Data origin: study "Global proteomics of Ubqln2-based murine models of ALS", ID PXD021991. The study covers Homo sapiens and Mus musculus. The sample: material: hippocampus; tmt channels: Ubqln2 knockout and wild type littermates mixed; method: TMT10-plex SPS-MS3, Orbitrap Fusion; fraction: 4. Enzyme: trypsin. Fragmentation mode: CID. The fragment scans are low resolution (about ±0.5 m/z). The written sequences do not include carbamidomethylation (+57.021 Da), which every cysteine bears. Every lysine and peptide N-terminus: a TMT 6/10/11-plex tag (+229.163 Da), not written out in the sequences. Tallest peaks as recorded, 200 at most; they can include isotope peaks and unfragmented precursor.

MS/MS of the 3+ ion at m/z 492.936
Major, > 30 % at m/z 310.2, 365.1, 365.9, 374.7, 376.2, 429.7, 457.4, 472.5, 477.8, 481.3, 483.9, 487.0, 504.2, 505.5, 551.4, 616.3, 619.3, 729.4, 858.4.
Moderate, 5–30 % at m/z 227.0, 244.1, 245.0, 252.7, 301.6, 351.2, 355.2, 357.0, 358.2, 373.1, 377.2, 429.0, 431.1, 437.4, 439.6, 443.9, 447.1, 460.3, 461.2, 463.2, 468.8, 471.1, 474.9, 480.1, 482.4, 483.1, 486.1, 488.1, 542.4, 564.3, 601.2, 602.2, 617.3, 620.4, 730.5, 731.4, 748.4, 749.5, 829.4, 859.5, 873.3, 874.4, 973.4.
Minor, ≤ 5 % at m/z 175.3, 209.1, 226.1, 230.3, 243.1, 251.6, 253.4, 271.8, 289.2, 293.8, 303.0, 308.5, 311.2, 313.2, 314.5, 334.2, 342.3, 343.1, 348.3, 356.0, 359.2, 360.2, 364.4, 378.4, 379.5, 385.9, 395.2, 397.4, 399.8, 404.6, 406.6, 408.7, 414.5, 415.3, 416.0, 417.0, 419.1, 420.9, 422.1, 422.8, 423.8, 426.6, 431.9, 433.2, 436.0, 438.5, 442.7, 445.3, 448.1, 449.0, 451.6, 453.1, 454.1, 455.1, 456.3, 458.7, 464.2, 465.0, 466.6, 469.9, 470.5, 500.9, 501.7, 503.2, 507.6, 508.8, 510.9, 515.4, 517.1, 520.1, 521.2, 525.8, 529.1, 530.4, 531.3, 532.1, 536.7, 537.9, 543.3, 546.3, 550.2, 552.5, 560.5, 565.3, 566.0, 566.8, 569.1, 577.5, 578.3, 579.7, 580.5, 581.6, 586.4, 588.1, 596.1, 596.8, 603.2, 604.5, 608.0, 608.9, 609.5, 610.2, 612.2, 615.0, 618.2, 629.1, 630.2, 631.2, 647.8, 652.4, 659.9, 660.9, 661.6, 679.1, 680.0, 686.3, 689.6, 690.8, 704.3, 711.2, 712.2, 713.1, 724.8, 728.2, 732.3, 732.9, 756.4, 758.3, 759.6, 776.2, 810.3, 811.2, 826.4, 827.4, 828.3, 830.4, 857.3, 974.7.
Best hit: EQEIEDQK
ID confidence: 0.85
Formula: C57[13C]8H107N13[15N]2O23 | Bond coverage: 5 of 7 | Precursor neutral mass: 1475.786 Da
Interpreted peaks: y1+ +K at 376.2, y2+ +Q at 504.2, y2++ at 252.7, y3+ +D at 619.3, y3++ at 310.2, y4+ +E at 748.4, y4++ at 374.7, b3+ +EQE at 616.3, b4+ +I at 729.4, b4++ at 365.1, b5+ +E at 858.4, b5++ at 429.7, b6+ +D at 973.4, b7++ +Q at 551.4, b7-H2O++ at 542.4, y1+ M+1 at 377.2, b3+ M+1 at 617.3, y3+ M+1 at 620.4, b4+ M+1 at 730.5, y4+ M+1 at 749.5, b5+ M+1 at 859.5